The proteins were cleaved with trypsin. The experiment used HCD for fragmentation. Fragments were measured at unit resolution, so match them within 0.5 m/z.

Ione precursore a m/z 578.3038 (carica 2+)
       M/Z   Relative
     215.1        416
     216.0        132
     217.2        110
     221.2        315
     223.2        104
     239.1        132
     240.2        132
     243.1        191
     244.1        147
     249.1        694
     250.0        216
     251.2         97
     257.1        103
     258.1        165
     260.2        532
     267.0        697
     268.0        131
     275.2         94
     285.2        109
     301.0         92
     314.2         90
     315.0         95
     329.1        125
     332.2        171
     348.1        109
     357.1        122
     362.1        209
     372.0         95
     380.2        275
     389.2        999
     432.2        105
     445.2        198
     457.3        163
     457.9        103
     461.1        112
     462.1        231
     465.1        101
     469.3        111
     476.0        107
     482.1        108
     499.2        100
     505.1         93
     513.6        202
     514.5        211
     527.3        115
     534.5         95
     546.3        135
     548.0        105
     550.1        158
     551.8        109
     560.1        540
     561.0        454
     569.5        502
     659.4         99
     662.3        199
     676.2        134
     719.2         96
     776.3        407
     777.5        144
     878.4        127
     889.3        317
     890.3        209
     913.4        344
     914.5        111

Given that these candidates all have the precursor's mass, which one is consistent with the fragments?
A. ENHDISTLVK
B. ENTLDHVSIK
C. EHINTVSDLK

Answer C: EHINTVSDLK. Per candidate, the matched b and y ions number 3 for A, 5 for B and 13 for C.

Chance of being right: 99%
Matched peaks: 260.2 -> y2, 462.1 -> y4, 662.3 -> y6, 776.3 -> y7, 889.3 -> y8, 267.0 -> b2, 380.2 -> b3, 243.1 -> y2-NH3, 249.1 -> b2-H2O, 362.1 -> b3-H2O, 476.0 -> b4-H2O, 676.2 -> b6-H2O, 878.4 -> b8-H2O, 239.1 -> a2, 445.2 -> y4-NH3 or y8++, 569.5 -> prec-H2O++, 777.5 -> y7 iso1, 890.3 -> y8 iso1